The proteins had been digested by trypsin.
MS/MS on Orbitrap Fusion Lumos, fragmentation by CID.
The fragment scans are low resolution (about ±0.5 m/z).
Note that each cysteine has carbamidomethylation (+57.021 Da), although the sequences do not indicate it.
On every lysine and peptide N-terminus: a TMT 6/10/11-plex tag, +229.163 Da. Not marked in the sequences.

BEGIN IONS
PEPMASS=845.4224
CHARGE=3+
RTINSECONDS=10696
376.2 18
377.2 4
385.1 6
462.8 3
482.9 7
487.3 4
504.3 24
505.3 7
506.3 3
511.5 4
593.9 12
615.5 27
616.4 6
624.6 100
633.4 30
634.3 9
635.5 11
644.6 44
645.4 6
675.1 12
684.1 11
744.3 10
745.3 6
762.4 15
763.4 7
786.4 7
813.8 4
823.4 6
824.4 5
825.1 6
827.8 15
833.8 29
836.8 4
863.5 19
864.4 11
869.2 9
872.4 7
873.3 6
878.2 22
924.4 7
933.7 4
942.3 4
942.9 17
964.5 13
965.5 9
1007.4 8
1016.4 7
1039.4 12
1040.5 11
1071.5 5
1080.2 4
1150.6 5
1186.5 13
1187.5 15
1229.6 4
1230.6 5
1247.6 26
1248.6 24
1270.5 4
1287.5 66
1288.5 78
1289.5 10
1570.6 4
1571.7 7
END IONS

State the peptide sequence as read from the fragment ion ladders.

From precursor m/z 845.4224 and charge 3+, the neutral mass comes to 2533.245 Da.

The y series goes from the C-terminus, and its starting value is water plus a proton (19.018):
y1 376.2: +357.2 = K(+229.16)
y2 504.3: +128.1 = Q
y3 633.4: +129.1 = E
y4 762.4: +129.0 = E
y5 863.5: +101.1 = T
y6 964.5: +101.0 = T
y7 1150.6: +186.1 = W
y8 1247.6: +97.0 = P
Last y ion to whole peptide (MH+): 1286.7 = an unassigned stretch

In the b series, reading runs from the N-terminus and begins at a proton (1.007):
b1 377.2: +376.2 = F with the terminal +229.16
b2 506.3: +129.1 = E
b ion 823.4: +317.1 = a gap (could be M + W, in either order)
b ion 924.4: +101.0 = T
b ion 1039.4: +115.0 = D
b ion 1186.5: +147.1 = F
b ion 1287.5: +101.0 = T
b ion 1570.6: +283.1 = a gap (could be P + W, in either order)

Partial sequence: FE(317.1 Da)TDFTPWTTEEQK.

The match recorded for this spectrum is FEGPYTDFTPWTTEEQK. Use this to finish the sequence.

317.1 Da is GPY, whose residues add up to 317.138.
Peptide mass: 2533.242 Da (calculated).

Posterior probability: 99%
Identified fragments:
- y1, 376.2
- b1, 377.2
- y6(2+), 482.9
- y2-17, 487.3
- y2, 504.3
- y2 isotope, 505.3
- b2, 506.3
- b8(2+), 593.9
- y8-18(2+), 615.5
- y8(2+), 624.6
- y3, 633.4
- y3 isotope, 634.3
- b9-18(2+), 635.5
- b9(2+), 644.6
- y9(2+), 675.1
- b10-18(2+), 684.1
- y4-18, 744.3
- y4-18 isotope, 745.3
- y4, 762.4
- y4 isotope, 763.4
- b5, 823.4
- y5, 863.5
- y5 isotope, 864.4
- b6, 924.4
- b14-18(2+) or b14-17(2+), 942.9
- y6, 964.5
- y6 isotope, 965.5
- b7, 1039.4
- y7, 1150.6
- b8, 1186.5
- y8-18, 1229.6
- y8-17, 1230.6
- y8, 1247.6
- y8 isotope, 1248.6
- b9, 1287.5
- b11, 1570.6